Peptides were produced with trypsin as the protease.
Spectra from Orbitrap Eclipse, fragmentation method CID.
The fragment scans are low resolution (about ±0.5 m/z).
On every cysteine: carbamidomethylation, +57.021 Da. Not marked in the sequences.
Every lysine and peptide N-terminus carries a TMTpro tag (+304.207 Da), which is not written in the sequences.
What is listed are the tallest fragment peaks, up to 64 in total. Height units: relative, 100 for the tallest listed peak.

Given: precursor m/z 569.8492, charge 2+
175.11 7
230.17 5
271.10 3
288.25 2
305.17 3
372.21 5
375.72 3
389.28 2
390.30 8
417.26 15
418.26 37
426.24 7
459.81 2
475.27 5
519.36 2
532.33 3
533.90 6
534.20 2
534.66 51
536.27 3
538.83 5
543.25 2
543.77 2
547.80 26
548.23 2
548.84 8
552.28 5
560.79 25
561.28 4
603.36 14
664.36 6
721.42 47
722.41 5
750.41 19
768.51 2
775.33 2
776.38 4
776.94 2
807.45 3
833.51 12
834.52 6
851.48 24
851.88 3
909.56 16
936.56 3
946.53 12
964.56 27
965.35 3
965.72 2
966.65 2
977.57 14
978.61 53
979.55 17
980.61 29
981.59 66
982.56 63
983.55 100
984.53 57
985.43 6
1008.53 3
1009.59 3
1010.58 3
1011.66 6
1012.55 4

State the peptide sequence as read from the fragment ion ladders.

Charge 2+ and m/z 569.8492 put the neutral mass of the precursor at 1137.684 Da.

Beginning at water plus a proton (19.018), read the y ions from the C-terminus:
y1 175.11: +156.09 = R
y2 288.25: +113.14 = L/I
y3 389.28: +101.03 = T
y4 536.27: +146.99 = F
y(n) 664.36: +128.09 = a gap, perhaps Q, or A + G
y(n) 721.42: +57.06 = G
The whole peptide (MH+) lies 417.27 above the last y ion, matching L/I with the terminal +304.21

The b ions, taken from the N-terminus, build up from a proton (1.007):
b1 418.26: +417.25 = L/I with the terminal +304.21
b2 475.27: +57.01 = G
b3 532.33: +57.06 = G
b4 603.36: +71.03 = A
b5 750.41: +147.05 = F
b6 851.48: +101.07 = T
b7 964.56: +113.08 = L/I
Beyond the last b ion, up to the whole peptide (MH+, less water): 156.12 = R

The peptide matched here is LGGAFTLR; its mass is calculated as 1137.683 Da. Note that the steps do not separate L from I.

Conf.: very high
Matched peaks:
y1 175.11
y2-NH3 271.10
y2 288.25
y3-NH3 372.21
y3 389.28
a1 390.30
b1 418.26
b2 475.27
y4-NH3 519.36
b3 532.33
y4 536.27
precursor-H2O 2+ 560.79
b4 603.36
y6 664.36
y7 721.42
b5 750.41
b6-H2O 833.51
b6-H2O 13C 834.52
b6 851.48
a7 936.56
b7-H2O 946.53
b7 964.56